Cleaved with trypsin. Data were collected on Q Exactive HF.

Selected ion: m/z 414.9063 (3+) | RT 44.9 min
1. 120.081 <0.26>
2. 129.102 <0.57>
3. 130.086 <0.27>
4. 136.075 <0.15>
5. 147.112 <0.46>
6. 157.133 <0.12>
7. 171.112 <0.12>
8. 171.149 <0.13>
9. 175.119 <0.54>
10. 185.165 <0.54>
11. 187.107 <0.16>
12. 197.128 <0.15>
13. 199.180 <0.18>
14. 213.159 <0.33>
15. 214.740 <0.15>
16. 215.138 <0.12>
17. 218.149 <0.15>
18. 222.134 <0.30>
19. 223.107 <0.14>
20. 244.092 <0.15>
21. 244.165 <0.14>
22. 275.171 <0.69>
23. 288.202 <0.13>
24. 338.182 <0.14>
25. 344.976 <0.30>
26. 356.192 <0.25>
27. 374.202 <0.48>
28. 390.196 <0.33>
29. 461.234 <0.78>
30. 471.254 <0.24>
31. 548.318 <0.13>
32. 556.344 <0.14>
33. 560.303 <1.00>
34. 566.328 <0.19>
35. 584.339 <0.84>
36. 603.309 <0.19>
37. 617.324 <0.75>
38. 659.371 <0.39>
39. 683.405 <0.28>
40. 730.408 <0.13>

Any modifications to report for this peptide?
No, none to report.

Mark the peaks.
y1 +K 147.112
y2 +A 218.149
y3 +G 275.171
y4 +D 390.196
y5 +A 461.234
y6 +V 560.303
y7 +V 659.371
b4 374.202
b5 +P 471.254
b6 +L 584.339
b7 +V 683.405
y1-H2O 129.102
y1-NH3 130.086
b4-H2O 356.192
b6-H2O 566.328
a6 556.344
VA internal 171.112
LV-CO internal 185.165
LV internal 213.159
ADG internal 244.092

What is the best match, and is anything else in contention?
KGSTPLVVADGAK - very strong, 99%

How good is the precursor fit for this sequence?
By calculation the m/z is 414.9066, which means an error of -0.7 ppm.

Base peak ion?
That peak, m/z 560.303, is y6: the last 6 residues (VADGAK), charge 1+.